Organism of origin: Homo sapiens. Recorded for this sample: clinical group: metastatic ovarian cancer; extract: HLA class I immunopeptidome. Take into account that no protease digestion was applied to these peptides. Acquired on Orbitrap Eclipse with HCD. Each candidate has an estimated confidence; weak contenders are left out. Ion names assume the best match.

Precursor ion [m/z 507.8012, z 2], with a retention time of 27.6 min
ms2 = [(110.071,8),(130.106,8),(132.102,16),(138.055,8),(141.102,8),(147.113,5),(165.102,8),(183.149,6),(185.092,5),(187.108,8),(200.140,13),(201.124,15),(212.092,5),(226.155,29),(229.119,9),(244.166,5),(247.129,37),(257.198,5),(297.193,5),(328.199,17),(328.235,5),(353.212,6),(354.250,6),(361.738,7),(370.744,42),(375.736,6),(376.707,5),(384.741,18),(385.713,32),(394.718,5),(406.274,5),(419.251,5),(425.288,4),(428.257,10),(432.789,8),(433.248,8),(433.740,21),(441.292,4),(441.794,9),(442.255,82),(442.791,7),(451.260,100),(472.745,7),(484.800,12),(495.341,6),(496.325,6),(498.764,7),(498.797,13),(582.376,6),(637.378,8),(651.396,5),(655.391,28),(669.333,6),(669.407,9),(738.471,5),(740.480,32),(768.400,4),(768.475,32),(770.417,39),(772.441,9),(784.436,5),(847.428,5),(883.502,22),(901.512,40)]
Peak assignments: y1 +L = 132.102, y2 +D = 247.129, y8 = 901.512, y8(2+) = 451.260, b4 = 495.341, b5 +S = 582.376, b6 +S = 669.407, b7 +V = 768.475, b7(2+) = 384.741, b8 +D = 883.502, b8(2+) = 442.255, y2-H2O = 229.119, b6-H2O = 651.396, b7-H2O(2+) = 375.736, b8-H2O(2+) = 433.248, b8-NH3(2+) = 433.740, a2 = 183.149, a7 = 740.480, precursor-H2O(2+) = 498.797, int. SV = 187.108, int. PRKSSV = 655.391
Call: IPRKSSVDL
Estimated probability: 0.99
PTMs: none; Molecular formula: C44H79N13O14; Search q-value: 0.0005; Organism: Homo sapiens; Neutral mass: 1013.588 Da; Residues whose order the peaks leave open: P2-K4